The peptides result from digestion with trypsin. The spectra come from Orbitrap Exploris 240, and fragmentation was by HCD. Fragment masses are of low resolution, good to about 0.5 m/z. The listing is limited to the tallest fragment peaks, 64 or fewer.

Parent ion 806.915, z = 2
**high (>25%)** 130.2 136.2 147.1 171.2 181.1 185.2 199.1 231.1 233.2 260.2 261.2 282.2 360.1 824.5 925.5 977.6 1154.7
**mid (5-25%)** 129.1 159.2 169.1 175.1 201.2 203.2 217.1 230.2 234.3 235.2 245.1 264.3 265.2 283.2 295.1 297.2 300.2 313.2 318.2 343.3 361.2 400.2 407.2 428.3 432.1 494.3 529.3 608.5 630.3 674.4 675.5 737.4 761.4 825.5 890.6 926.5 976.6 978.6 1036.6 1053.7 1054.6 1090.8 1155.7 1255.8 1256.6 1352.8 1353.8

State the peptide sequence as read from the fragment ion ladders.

Precursor m/z 806.915, charge 2+, neutral mass 1611.815 Da.

The y series goes from the C-terminus, and its starting value is water plus a proton (19.018):
y1 147.1: +128.1 = K/Q
y2 260.2: +113.1 = L/I
y3 407.2: +147.0 = F
y4 494.3: +87.1 = S
y5 608.5: +114.2 = N
y6 737.4: +128.9 = E
y7 824.5: +87.1 = S
y8 925.5: +101.0 = T
y9 1053.7: +128.2 = K/Q
y10 1154.7: +101.0 = T
y11 1255.8: +101.1 = T
y12 1352.8: +97.0 = P
Subtract the last y ion from the whole peptide (MH+): 260.0 = possibly E + M, or F + L/I, or L/I + M(+15.99), or P + Y (order not shown)

That gives [260.0]PTT(K/Q)TSENSFL(K/Q); these steps do not settle the rest. I and L are not distinguished.

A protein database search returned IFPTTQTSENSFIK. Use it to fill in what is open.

- IF: calculated 260.152, observed 260.0
Calculated mass 1611.814 Da; observed 1611.815 Da.

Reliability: 99%
Fragment assignments: a2 (233.2); y8 (925.5); y1 (147.1); y10 (1154.7); y7 (824.5); y2 (260.2); y1-NH3 (130.2); y11 (1255.8); y3 (407.2); y12 (1352.8); y9 (1053.7); y10+i (1155.7); y1-H2O (129.1); y9-NH3 (1036.6); y8+i (926.5); y5 (608.5); y12+i (1353.8); y7+i (825.5); y9+i (1054.6); y4 (494.3); y6 (737.4); y11+i (1256.6)